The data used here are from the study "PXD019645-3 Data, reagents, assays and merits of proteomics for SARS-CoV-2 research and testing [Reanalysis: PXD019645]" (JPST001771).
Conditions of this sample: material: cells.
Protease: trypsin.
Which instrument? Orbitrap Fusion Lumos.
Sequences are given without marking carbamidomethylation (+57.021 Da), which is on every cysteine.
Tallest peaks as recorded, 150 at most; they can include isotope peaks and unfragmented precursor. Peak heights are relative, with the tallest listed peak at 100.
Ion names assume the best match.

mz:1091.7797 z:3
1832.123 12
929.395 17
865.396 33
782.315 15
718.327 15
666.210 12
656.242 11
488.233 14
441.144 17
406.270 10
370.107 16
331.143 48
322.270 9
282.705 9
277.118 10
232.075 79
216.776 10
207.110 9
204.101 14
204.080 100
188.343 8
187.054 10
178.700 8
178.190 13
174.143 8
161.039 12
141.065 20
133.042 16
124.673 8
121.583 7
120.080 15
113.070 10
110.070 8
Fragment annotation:
| m/z | ion |
|---|---|
| 110.070 | imm. H |
| 120.080 | imm. F |
| 133.042 | a1 |
| 204.080 | a2 |
| 232.075 | b2 |
| 277.118 | internal EF |
| 331.143 | b3 |
| 488.233 | y4-CH4SO |
| 718.327 | y6-CH4SO |
| 782.315 | y6 |
| 865.396 | y7-CH4SO |
| 929.395 | y7 |
ID: CAVSDVEMQEHYDEFFEEVFTEM(+15.99)EEK [60%]
Measured neutral mass: 3272.317 Da